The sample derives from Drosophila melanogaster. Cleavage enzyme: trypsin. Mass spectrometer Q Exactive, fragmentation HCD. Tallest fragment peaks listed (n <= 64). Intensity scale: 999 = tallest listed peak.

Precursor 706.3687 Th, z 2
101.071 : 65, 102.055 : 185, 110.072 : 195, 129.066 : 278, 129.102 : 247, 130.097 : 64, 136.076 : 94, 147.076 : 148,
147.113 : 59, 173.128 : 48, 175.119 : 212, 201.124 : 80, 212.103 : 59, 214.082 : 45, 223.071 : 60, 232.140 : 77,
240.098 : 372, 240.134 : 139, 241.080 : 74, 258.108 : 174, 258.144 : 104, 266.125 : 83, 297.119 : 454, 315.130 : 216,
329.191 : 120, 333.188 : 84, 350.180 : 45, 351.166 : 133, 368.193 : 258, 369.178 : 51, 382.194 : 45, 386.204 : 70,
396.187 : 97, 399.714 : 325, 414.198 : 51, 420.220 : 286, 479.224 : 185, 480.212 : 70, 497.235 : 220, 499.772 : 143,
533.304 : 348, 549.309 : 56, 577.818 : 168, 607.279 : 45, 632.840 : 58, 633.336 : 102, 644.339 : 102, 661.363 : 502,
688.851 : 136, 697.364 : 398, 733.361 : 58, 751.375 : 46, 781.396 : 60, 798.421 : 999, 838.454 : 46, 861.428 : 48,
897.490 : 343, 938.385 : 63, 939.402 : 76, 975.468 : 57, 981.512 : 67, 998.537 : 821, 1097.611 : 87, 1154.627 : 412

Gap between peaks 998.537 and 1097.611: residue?
The gap equals 99.074 and corresponds to valine (V), which has a residue mass of 99.068.

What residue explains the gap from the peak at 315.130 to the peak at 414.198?
The match is valine (V): gap 99.068, residue mass 99.068.

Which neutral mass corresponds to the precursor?
The m/z less the proton mass (1.00728), all multiplied by 2, is 1410.723 Da.

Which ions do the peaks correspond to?
101.071 Q immonium
102.055 a1
110.072 H immonium
173.128 int VT-CO
175.119 y1
201.124 int VT
232.140 y2
240.098 b2-H2O
240.134 int GVT-H2O
241.080 b2-NH3
258.108 b2
258.144 int GVT
266.125 int HQ
297.119 b3-H2O
315.130 b3
333.188 y3
386.204 a4
396.187 b4-H2O
399.714 y7²⁺
414.198 b4
420.220 y4
497.235 b5-H2O
499.772 y9²⁺
533.304 y5
549.309 y10²⁺
577.818 y11²⁺
632.840 y12-H2O²⁺
633.336 y12-NH3²⁺
644.339 y6-NH3
661.363 y6
697.364 p-H2O²⁺
733.361 b7-H2O
751.375 b7
781.396 y7-NH3
798.421 y7
861.428 b8-H2O
897.490 y8
981.512 y9-NH3
998.537 y9
1097.611 y10
1154.627 y11

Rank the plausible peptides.
- EQGVTVHQLSTGR: 0.99

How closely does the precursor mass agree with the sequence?
Using the theoretical m/z of 706.3680, one obtains an error of +0.9 ppm.

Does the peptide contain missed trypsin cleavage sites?
No missed cleavages.

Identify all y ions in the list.
y1, y2, y3, y4, y5, y6, y7, y8, y9, y10 and y11.

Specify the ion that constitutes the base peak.
The annotation at m/z 798.421 is y7, which stands for the last 7 residues (HQLSTGR), charge 1+.